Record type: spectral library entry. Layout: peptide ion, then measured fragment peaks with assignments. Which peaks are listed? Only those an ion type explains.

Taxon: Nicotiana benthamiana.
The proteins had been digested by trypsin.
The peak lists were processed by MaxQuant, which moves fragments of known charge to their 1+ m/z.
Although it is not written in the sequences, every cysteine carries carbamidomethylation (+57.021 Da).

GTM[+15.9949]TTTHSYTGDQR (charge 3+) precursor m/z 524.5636
110.071/243 (imm. H)
131.081/378 (a2)
136.076/76 (imm. Y)
159.076/332 (b2)
175.119/89 (y1)
249.090/71 (int. TM[+15.9949])
288.101/63 (b3-H2O)
303.177/999 (y2)
408.171/67 (b8-H2O(2+))
475.224/137 (y4)
576.274/310 (y5)
739.336/207 (y6)
786.343/95 (prec(2+))
826.368/543 (y7)
963.428/348 (y8)
1046.465/116 (y9-H2O)
1064.475/194 (y9)
1165.523/297 (y10)
1248.557/193 (y11-H2O)
1266.570/549 (y11)
1349.607/370 (y12-CH4SO)
1395.595/206 (y12-H2O)
1413.605/524 (y12)
1496.641/74 (y13-H2O)
ID confidence: confident

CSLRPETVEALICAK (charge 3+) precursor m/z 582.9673
102.055/220 (imm. E)
129.102/148 (y1-H2O)
133.043/180 (a1)
147.113/125 (y1)
201.123/70 (y2-NH3)
218.150/97 (y2)
220.075/92 (a2)
248.070/73 (b2)
378.180/443 (y3)
491.264/438 (y4)
517.255/140 (b4)
604.349/354 (y5)
675.385/569 (y6)
743.349/259 (b6)
786.418/100 (y7-H2O)
804.428/662 (y7)
816.402/85 (a7)
826.384/504 (b7-H2O)
844.398/999 (b7)
903.500/83 (y8)
915.472/232 (a8)
925.456/103 (b8-H2O)
943.466/414 (b8)
1072.508/304 (b9)
1143.545/188 (b10)
1386.743/73 (y12)
1499.825/302 (y13)
1586.858/246 (y14)
ID confidence: confident